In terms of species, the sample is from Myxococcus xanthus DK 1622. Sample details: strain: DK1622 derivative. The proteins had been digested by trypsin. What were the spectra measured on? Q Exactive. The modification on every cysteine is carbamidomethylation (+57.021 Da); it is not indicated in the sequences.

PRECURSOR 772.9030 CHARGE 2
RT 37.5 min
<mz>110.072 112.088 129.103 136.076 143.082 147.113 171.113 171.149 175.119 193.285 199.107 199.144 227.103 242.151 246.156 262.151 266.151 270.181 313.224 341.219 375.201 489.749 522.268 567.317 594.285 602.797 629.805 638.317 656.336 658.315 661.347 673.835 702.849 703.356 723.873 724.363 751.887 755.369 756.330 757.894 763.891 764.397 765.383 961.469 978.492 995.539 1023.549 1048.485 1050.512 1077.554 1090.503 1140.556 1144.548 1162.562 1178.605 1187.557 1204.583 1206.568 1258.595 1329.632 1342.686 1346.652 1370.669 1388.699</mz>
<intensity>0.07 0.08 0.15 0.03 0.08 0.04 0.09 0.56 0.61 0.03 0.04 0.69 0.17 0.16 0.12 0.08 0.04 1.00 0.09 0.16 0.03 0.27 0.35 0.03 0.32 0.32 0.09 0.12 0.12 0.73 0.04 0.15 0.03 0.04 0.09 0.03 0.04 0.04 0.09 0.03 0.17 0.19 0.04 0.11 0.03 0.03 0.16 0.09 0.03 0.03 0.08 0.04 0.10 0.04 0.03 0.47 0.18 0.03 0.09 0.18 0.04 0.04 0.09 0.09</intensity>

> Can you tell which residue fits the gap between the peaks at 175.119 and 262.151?
Observed difference: 87.032. Matching residue: serine (S). Residue mass: 87.032.

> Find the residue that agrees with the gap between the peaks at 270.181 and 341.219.
With a residue mass of 71.037, alanine (A) matches the gap of 71.038.

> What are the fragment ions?
y1 +R	175.119
y2 +S	262.151
y4 +PY	522.268
y7 +WNR	978.492
y7²⁺	489.749
y9 +PE	1204.583
y9²⁺	602.797
y10²⁺ +A	638.317
y11 +A	1346.652
y11²⁺	673.835
b2 +VV	199.144
b3 +A	270.181
b4 +A	341.219
b6 +PE	567.317
y5-NH3	661.347
y7-NH3	961.469
y8-NH3	1090.503
y9-NH3	1187.557
y9-NH3²⁺	594.285
y10-NH3	1258.595
y10-NH3²⁺	629.805
y11-NH3	1329.632
a2	171.149
a4	313.224
precursor-H2O²⁺	763.891
AA internal	143.082
VA internal	171.113
PE-CO internal	199.107
PE internal	227.103
VAA internal	242.151
immonium R-NH3	112.088
immonium Y	136.076
precursor-H2O²⁺ 13C	764.397

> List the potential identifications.
VVAAPEWNRPYSR (99%)

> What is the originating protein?
Glycine dehydrogenase (decarboxylating) (gcvP, Q1D7X2), residues 908 to 920.

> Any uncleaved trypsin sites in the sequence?
Missed sites: 0.

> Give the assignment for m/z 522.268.
You are looking at y4 at m/z 522.268, which corresponds to the last 4 residues (PYSR), charge 1+.

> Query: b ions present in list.
b2, b3, b4 and b6.